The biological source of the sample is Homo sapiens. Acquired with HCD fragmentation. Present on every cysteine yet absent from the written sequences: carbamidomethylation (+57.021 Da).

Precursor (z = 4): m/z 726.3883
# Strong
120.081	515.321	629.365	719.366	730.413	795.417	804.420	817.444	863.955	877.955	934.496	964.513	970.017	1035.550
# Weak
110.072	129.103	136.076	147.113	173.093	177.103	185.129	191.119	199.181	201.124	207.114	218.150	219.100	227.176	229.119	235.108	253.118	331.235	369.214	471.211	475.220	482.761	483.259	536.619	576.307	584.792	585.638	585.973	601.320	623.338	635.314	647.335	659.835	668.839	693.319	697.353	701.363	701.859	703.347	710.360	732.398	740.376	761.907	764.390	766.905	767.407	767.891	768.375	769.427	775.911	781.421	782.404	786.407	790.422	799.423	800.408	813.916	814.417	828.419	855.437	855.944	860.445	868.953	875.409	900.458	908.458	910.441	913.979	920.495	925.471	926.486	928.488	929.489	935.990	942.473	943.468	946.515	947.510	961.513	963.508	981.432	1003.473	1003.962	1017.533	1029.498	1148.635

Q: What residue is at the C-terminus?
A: That is lysine (K).

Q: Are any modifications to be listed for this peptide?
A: No reportable modification.

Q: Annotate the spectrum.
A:
- H immonium, 110.072
- F immonium, 120.081
- y1-H2O, 129.103
- Y immonium, 136.076
- y1, 147.113
- int IA, 185.129
- y2-NH3, 201.124
- int FS-CO, 207.114
- y2, 218.150
- int FS, 235.108
- y3, 331.235
- int PSLA, 369.214
- y9^2, 482.761
- y9^2 iso1, 483.259
- y5, 515.321
- b15^3, 536.619
- b16^3, 585.638
- b16^3 iso1, 585.973
- b17^3, 623.338
- y6, 629.365
- b12-H2O^2, 659.835
- b12^2, 668.839
- b13-H2O^2, 710.360
- b13^2, 719.366
- y7, 730.413
- b14-H2O^2, 766.905
- b14-H2O^2 iso1, 767.407
- b14^2, 775.911
- b15-H2O^2, 795.417
- y23^3, 799.423
- y8-NH3, 800.408
- b15^2, 804.420
- y8, 817.444
- b16-H2O^2, 868.953
- b16^2, 877.955
- b17^2, 934.496
- b18-NH3^2, 961.513
- b8, 963.508
- y9, 964.513
- b18^2, 970.017
- y10-H2O, 1017.533
- y10, 1035.550
- y11, 1148.635

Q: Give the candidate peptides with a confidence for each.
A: KQLHYVGHSQGTTIGFIAFSTNPSLAK
How sure: 99%
Close rivals: none

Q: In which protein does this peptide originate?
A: Gastric triacylglycerol lipase (LIPF, P07098), residues 164 to 190.

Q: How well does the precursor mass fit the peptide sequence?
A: With a calculated m/z of 726.3857, the error comes to +3.6 ppm.